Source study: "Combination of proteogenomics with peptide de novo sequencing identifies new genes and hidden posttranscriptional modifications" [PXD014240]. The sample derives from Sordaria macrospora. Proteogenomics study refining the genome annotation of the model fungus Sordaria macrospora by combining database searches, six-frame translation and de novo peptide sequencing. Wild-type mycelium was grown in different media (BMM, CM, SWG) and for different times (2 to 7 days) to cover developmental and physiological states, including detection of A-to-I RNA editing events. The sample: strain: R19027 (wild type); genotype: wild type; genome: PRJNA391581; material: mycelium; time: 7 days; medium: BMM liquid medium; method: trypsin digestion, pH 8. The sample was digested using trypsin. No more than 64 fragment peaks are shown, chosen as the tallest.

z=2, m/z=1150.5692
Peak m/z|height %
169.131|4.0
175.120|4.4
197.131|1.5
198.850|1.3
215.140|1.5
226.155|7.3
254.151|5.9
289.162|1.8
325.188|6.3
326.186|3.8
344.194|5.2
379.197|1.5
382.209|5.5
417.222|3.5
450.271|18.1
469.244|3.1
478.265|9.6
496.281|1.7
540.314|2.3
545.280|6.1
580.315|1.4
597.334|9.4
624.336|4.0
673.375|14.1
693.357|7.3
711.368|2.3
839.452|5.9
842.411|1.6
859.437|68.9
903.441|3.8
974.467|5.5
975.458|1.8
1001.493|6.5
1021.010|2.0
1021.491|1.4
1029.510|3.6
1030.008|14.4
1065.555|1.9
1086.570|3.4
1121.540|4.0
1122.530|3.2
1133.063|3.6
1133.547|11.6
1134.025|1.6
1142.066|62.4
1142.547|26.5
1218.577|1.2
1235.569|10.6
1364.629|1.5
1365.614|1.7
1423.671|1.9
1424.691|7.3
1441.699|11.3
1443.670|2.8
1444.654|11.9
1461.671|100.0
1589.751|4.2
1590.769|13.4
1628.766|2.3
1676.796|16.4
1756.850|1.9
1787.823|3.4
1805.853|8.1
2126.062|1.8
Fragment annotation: 175.120 [y1] | 289.162 [y2] | 417.222 [y3] | 545.280 [y4] | 673.375 [y5] | 859.437 [y7] | 974.467 [y8] | 1121.540 [y9] | 1235.569 [y10] | 1364.629 [y11] | 1461.671 [y12] | 1589.751 [y13] | 1676.796 [y14] | 1029.510 [y18^2] | 496.281 [b5] | 624.336 [b6] | 711.368 [b7] | 839.452 [b8] | 1065.555 [b10] | 1441.699 [b13] | 842.411 [y7-17] | 1443.670 [y12-18] | 1444.654 [y12-17] | 1787.823 [y15-17] | 379.197 [b4-18] | 478.265 [b5-18] | 693.357 [b7-18] | 1423.671 [b13-18] | 1424.691 [b13-17] | 215.140 [a2] | 1142.066 [prec-17^2] | 197.131 [PV internal] | 226.155 [KP internal] | 254.151 [GPV internal] | 325.188 [PVQ internal] | 344.194 [QSK internal] | 382.209 [GPVQ internal] | 469.244 [KPEN internal] | 540.314 [PVQSK internal]
Proposed peptide: EIGPVQSKPENFDGEKQQNR
Reliability: high, 99%
Could also be: none close
Mods: none
Calculated monoisotopic mass: 2299.1193 Da
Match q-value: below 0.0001
Protein's organism: Sordaria macrospora
Residues the ladder does not order: E1-I2, G3-V5, G14-E15